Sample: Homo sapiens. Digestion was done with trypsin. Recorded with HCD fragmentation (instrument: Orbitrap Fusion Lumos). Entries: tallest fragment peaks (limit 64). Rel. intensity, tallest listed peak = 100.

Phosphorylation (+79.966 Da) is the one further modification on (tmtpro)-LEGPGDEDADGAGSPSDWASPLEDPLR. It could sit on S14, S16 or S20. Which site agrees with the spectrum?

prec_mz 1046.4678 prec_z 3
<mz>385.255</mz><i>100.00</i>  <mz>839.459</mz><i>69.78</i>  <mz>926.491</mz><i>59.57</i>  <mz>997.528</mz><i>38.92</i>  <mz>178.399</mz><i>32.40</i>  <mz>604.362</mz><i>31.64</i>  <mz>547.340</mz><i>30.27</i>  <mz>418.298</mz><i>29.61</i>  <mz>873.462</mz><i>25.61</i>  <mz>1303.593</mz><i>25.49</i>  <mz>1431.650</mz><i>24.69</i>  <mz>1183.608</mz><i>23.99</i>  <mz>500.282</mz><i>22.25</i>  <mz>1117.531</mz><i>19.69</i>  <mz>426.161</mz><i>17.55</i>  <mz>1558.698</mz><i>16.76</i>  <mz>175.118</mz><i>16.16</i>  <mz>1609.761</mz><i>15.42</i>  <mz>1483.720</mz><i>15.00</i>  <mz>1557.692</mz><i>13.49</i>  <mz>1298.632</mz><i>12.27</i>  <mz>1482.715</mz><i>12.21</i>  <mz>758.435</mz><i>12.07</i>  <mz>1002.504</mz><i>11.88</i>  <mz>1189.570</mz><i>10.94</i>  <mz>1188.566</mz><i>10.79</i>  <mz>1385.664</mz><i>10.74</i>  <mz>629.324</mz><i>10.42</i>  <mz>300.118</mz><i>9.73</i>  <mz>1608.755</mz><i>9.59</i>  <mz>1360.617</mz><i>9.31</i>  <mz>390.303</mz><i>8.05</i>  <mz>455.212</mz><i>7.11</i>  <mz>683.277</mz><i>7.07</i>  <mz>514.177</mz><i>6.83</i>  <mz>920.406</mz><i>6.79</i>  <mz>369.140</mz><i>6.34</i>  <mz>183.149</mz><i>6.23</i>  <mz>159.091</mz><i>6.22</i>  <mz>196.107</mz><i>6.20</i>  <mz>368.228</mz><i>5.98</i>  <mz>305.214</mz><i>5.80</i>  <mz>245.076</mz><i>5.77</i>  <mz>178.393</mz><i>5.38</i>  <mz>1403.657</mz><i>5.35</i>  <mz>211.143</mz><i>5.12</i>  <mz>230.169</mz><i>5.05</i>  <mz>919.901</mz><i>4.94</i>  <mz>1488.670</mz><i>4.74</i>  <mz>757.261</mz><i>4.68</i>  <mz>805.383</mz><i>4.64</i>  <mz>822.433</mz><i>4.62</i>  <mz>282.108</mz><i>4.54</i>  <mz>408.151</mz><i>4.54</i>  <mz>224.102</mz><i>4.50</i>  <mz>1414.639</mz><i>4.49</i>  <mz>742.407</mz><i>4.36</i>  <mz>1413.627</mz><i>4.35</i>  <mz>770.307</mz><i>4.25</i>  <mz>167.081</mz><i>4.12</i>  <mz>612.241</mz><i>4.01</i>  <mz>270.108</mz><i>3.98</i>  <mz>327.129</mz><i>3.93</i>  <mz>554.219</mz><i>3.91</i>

Answer: S14 ((tmtpro)-LEGPGDEDADGAGS(ph)PSDWASPLEDPLR). The fragment evidence, y12 at 1385.664 and y13 at 1482.715, agrees with S14 but not with S16. A modification at S14 accounts for y8 at 926.491, y9 at 997.528 and y10 at 1183.608, whereas one at S20 does not.

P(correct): 99%
Peaks accounted for:
| m/z | ion |
|---|---|
| 159.091 | Imm-W |
| 175.118 | y1 |
| 183.149 | int. PL-CO |
| 211.143 | int. PL |
| 245.076 | int. DE |
| 270.108 | int. PGD |
| 282.108 | int. PSD-H2O |
| 300.118 | int. PSD |
| 305.214 | cleaved tag |
| 327.129 | int. GPGD |
| 368.228 | y3-NH3 |
| 385.255 | y3 |
| 390.303 | a1 |
| 418.298 | b1 |
| 455.212 | int. PLED |
| 500.282 | y4 |
| 514.177 | int. PGDED |
| 547.340 | b2 |
| 604.362 | b3 |
| 629.324 | y5 |
| 742.407 | y6 |
| 758.435 | b5 |
| 822.433 | y7-NH3 |
| 839.459 | y7 |
| 873.462 | b6 |
| 926.491 | y8 |
| 997.528 | y9 |
| 1002.504 | b7 |
| 1117.531 | b8 |
| 1183.608 | y10 |
| 1188.566 | b9 |
| 1189.570 | b9 isotope |
| 1298.632 | y11 |
| 1303.593 | b10 |
| 1360.617 | b11 |
| 1385.664 | y12 |
| 1403.657 | a12 |
| 1431.650 | b12 |
| 1482.715 | y13 |
| 1483.720 | y13 isotope |
| 1488.670 | b13 |
| 1557.692 | b14-H3PO4 |
| 1558.698 | b14-H3PO4 isotope |
| 1608.755 | y15-H3PO4 |
| 1609.761 | y15-H3PO4 isotope |